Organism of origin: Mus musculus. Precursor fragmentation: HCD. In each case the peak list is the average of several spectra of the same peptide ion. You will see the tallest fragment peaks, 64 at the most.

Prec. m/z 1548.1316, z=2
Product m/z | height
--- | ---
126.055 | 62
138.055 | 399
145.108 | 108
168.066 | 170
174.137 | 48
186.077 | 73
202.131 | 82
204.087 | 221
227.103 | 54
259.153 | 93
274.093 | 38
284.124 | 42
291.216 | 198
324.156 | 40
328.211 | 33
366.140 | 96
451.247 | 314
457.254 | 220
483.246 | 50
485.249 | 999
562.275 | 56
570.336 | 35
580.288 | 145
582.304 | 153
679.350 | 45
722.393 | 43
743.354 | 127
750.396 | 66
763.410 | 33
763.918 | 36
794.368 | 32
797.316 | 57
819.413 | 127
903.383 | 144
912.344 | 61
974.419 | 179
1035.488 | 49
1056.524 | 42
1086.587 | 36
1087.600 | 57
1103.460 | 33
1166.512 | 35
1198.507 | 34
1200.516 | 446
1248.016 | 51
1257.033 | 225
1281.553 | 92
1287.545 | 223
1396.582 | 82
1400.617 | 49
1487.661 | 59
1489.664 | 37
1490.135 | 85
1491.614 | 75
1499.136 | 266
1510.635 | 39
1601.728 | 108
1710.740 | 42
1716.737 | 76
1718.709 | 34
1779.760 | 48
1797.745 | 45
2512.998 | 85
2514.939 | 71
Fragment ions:
291.216 → y1
451.247 → y2
580.288 → y3
743.354 → y4
903.383 → y5
974.419 → y6
1103.460 → y7
1200.516 → y8
1287.545 → y9
1400.617 → y10
1487.661 → y11
1601.728 → y12
1716.737 → y13
202.131 → b1
259.153 → b2
485.249 → b4
582.304 → b5
679.350 → b6
750.396 → b7
562.275 → y3-H2O
1257.033 → y21-H3PO4^2+
819.413 → b8-H3PO4
1035.488 → b10-H3PO4
1166.512 → b11-H3PO4
1281.553 → b12-H3PO4
1396.582 → b13-H3PO4
1510.635 → b14-H3PO4
1710.740 → b16-H3PO4
174.137 → a1
328.211 → a3
457.254 → a4
722.393 → a7
1499.136 → precursor-H3PO4^2+
227.103 → internal PE
284.124 → internal GPE
324.156 → internal PEP
145.108 → tag ion
Candidate: [iTRAQ4plex]-GGPEPPAS[Phospho]SEMDDNSLSPEAC[Carbamidomethyl]YEC[Carbamidomethyl]K[iTRAQ4plex]
Posterior probability: 70%
Alternative assignments: [iTRAQ4plex]-GGPEPPASS[Phospho]EMDDNSLSPEAC[Carbamidomethyl]YEC[Carbamidomethyl]K[iTRAQ4plex] (confidence 25%)
Localization is not certain.
Species: Mus musculus